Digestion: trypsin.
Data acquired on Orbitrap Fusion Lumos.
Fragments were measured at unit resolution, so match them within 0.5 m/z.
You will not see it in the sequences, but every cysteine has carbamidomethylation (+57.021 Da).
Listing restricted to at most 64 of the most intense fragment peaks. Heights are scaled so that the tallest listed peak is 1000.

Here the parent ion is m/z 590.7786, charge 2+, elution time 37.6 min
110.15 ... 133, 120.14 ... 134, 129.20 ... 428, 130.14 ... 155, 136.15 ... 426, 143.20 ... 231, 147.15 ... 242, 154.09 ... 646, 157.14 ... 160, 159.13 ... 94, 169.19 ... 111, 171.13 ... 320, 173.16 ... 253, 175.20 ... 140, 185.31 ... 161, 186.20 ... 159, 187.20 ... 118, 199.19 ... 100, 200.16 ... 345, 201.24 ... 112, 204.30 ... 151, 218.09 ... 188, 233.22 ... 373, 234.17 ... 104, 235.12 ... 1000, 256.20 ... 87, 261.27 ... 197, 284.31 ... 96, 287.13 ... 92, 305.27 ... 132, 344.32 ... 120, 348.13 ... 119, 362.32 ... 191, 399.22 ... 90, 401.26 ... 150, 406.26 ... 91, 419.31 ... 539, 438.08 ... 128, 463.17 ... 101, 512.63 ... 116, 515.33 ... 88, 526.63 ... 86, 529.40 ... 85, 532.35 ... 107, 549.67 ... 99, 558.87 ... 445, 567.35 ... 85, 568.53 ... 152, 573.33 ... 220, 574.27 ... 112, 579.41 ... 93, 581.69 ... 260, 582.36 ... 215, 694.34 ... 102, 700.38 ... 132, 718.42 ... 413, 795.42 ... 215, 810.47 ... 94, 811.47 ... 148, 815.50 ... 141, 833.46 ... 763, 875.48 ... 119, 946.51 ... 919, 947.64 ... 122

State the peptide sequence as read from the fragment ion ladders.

The uncharged mass of the precursor at m/z 590.7786 (2+) is 1179.543 Da.

The y ladder begins at 19.018 (water plus a proton) and is read from the C-terminus:
y1 147.15: +128.13 = K/Q
y2 204.30: +57.15 = G
y3 305.27: +100.97 = T
y4 362.32: +57.05 = G
y5 419.31: +56.99 = G
y6 532.35: +113.04 = L/I
y? 718.42: +186.07 = a gap (could be W, or A + D, or E + G, or S + V, in either order)
y? 833.46: +115.04 = D
y? 946.51: +113.05 = L/I
Subtracting the last y ion from MH+: 234.04 = a gap (could be A + Y, or F + S, or H + P, or M(+15.99) + S, in either order)

The b series goes from the N-terminus, and its starting value is a proton (1.007):
b2 235.12: +234.11 = a gap (could be A + Y, or F + S, or H + P, or M(+15.99) + S, in either order)
b3 348.13: +113.01 = L/I
b4 463.17: +115.04 = D

Result: {234.11}LD{186.07}LGGTG(K/Q), incomplete where a mass is shown. L stands for leucine or isoleucine, which have the same mass.

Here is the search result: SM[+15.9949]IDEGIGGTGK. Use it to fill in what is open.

- SM[+15.9949]: calculated 234.067, observed 234.11
- EG: calculated 186.064, observed 186.07
Peptide mass: 1179.544 Da (calculated).

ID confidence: secure
Explained peaks: 147.15: y1, 204.30: y2, 305.27: y3, 362.32: y4, 419.31: y5, 532.35: y6, 718.42: y8, 833.46: y9, 946.51: y10, 235.12: b2, 348.13: b3, 463.17: b4, 129.20: y1-H2O, 401.26: y5-H2O, 515.33: y6-NH3, 700.38: y8-H2O, 581.69: precursor-H2O++, 947.64: y10 isotope